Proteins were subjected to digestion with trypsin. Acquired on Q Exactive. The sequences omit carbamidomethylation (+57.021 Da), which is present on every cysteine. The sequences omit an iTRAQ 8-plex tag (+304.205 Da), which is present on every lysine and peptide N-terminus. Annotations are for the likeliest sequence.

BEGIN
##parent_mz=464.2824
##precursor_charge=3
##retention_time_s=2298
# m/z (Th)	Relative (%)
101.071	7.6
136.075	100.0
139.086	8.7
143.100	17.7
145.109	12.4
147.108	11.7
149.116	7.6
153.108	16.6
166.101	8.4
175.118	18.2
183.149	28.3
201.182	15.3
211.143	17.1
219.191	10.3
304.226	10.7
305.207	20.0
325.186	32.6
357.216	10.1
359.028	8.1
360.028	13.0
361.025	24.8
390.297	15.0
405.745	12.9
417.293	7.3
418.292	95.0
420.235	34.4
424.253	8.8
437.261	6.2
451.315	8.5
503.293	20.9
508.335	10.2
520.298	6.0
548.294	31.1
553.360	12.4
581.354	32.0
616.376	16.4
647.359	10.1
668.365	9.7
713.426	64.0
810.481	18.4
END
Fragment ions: 136.075 [imm(Y)], 175.118 [y_1], 183.149 [int(PL-CO)], 211.143 [int(PL)], 325.186 [y_8+++], 357.216 [y_6++], 390.297 [a_1], 405.745 [y_7++], 418.292 [b_1], 503.293 [y_4], 553.360 [a_2], 581.354 [b_2], 616.376 [y_5], 713.426 [y_6], 810.481 [y_7]
Rank 1: LYPPLNTIR
How sure: near certain, 99%
Formula: C58[13C]7H107N16[15N]O16 | Mass error: -2.4 ppm | Bonds covered: 6 of 8 | Order not fixed by the main ion series: N6-I8